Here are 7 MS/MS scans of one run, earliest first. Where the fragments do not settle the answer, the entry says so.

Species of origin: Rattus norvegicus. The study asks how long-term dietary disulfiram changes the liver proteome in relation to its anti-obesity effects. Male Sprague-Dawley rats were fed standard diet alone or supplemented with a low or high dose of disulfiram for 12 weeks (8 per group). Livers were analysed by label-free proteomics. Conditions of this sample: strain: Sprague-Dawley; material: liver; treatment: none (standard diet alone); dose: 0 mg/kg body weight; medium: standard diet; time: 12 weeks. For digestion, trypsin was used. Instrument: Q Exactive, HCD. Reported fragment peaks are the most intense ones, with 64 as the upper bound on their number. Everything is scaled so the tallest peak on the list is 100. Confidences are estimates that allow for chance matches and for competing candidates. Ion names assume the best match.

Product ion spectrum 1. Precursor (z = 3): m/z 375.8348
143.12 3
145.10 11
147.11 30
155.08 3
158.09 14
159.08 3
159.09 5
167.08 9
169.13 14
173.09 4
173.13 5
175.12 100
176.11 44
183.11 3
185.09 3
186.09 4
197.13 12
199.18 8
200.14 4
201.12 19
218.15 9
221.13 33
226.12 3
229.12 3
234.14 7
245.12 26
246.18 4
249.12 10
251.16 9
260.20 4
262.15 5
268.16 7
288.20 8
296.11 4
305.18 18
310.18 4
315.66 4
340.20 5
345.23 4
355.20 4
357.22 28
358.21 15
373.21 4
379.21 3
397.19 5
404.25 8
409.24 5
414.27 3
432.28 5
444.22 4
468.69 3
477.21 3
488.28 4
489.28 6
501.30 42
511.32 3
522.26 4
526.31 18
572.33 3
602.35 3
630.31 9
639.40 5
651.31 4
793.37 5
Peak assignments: y1 +R 175.12, y3 +FG 379.21, y5 +GH(cam) 630.31, y5++ 315.66, y6 +Y 793.37, y6++ 397.19, y7++ +C(cam) 477.21, b2 +TA 173.09, y1-NH3 158.09, y7-NH3++ 468.69, b2-H2O 155.08, a2 145.10
Ranked matches: {"TAC(cam)YGH(cam)FGR": "70%"}

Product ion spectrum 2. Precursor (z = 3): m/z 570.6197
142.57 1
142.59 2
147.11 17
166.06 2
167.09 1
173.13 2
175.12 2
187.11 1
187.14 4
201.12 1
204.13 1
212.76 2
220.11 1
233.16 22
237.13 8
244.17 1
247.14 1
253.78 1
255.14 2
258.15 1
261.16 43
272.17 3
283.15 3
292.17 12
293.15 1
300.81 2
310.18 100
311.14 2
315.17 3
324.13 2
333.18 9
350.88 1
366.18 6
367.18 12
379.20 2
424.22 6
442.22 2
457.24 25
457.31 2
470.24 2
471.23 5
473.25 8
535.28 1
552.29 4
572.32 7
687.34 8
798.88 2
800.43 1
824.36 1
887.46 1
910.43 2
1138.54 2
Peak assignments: y1 +R 175.12, y2 +P 272.17, y4 +SN 473.25, y5 +V 572.32, y6 +D 687.34, y7 +L 800.43, y8 +S 887.46, y13++ 798.88, b7 910.43, b9 +LD 1138.54, y2-NH3 255.14
Ranked matches: {"IKEH(cam)EESLDVSNPR": "20%", "IK(cam)EHEESLDVSNPR": "15%"}

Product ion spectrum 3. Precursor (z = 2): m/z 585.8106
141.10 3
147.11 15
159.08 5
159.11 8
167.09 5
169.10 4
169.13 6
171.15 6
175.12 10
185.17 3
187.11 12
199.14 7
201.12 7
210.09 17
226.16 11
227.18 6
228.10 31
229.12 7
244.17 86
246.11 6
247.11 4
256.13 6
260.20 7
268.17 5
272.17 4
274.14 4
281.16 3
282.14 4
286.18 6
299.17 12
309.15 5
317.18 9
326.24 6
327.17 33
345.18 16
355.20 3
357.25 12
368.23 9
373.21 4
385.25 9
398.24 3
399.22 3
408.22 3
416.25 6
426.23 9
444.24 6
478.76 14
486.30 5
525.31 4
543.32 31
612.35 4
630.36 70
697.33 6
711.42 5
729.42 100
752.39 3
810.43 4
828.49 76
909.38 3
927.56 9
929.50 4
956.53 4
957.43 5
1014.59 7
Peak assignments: no ion series assigned
Ranked matches: no confident match

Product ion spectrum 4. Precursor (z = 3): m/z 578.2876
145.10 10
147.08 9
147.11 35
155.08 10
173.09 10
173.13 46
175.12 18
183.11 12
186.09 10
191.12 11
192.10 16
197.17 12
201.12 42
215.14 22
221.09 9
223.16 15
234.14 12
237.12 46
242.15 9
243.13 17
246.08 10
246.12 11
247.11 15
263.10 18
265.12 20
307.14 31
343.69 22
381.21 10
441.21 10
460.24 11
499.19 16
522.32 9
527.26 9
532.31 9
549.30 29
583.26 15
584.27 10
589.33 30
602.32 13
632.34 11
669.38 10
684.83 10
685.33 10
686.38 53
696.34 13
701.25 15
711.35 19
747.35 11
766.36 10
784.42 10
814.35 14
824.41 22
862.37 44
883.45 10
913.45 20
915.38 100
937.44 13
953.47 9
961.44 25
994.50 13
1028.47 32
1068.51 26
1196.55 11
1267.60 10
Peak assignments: y1 +K 147.11, y2 +C(cam) 307.14, y4 +FE 583.26, y5 +K 711.35, y7 +EI 953.47, y8 +D 1068.51, y9 +Q 1196.55, y10 +A 1267.60, y11++ +T 684.83, y12++ +Y 766.36, b2 +VT 201.12, b2-H2O 183.11, a2 173.13, y11++ M+1 685.33
Ranked matches: {"VTYTAQDEIKFEC(cam)K with an M+1 precursor": "90%"}

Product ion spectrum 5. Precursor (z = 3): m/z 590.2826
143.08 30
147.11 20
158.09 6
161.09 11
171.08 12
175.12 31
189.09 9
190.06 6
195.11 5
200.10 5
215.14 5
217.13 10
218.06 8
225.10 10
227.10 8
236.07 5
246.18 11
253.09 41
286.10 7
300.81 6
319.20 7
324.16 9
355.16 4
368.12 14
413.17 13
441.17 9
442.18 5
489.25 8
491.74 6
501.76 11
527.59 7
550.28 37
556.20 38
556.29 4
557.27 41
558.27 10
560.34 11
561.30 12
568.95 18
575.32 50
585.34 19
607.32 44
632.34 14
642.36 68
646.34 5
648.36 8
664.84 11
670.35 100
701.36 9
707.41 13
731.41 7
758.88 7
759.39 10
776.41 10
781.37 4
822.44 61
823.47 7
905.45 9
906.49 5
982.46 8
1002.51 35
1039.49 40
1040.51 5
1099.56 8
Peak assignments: y1 +R 175.12, y5 585.34, y10++ 607.32, y11++ +D 664.84, y12+++ +H 489.25, y13+++ +D 527.59, b2 +ST 189.09, b4 +DH 441.17, b5 +D 556.20, y1-NH3 158.09, y9-NH3 1099.56, y9-NH3++ 550.28, y10-CH4SO++ 575.32, b2-H2O 171.08, b3-H2O 286.10, a2 161.09, prec-CH4SO+++ 568.95, internal DHD 368.12
Ranked matches: {"STDHDPEM(ox)VRPALER": "80%"}

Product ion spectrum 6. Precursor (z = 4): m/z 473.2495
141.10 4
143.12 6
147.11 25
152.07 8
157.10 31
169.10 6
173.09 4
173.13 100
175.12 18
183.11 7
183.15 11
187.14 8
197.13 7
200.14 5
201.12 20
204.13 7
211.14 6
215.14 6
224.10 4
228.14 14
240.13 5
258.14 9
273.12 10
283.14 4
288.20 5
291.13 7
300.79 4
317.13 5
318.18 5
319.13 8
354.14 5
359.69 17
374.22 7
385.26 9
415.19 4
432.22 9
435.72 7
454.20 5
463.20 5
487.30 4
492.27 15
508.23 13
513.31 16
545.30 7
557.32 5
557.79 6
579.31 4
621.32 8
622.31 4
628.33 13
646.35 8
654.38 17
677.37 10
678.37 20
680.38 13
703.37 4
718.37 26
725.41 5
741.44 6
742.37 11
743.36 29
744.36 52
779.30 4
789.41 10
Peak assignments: y1 +K 147.11, y2 +G 204.13, y3 +N 318.18, y4 +N 432.22, y5 +I 545.30, y6 +T 646.35, b7++ 435.72, b8++ +I 492.27, b9++ +M 557.79, b10++ +E 622.31, y4-NH3 415.19
Ranked matches: {"ERRDEIAIMETINNGK with an M+1 precursor": "90%"}

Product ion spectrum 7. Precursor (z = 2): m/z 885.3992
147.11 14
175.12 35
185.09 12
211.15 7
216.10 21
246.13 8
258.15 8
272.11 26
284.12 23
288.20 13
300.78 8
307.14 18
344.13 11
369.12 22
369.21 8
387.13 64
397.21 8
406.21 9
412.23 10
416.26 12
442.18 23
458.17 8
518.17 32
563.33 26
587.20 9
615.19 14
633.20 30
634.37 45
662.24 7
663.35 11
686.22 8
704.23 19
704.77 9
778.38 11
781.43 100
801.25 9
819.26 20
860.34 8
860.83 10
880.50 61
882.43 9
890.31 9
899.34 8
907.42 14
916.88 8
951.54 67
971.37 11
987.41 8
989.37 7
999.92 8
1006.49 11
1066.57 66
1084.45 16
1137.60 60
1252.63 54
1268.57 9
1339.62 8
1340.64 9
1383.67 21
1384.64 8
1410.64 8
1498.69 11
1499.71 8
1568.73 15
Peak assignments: y1 +R 175.12, y2 +L 288.20, y3 +Q 416.26, y4 +F 563.33, y5 +A 634.37, y6 +F 781.43, y7 +V 880.50, y8 +A 951.54, y9 +D 1066.57, y10 +A 1137.60, y11 +D 1252.63, y12 +M 1383.67, y13 +D 1498.69, b2 +C(pyrocam)K 272.11, b3 +D 387.13, b4 +M 518.17, b5 +D 633.20, b6 +A 704.23, b7 +D 819.26, b8 +A 890.31, b9 +V 989.37, b3-H2O 369.12, b5-H2O 615.19, b6-H2O 686.22, b7-H2O 801.25, b9-H2O 971.37
Ranked matches: {"C(pyrocam)KDMDADAVFAFQLR": "75%"}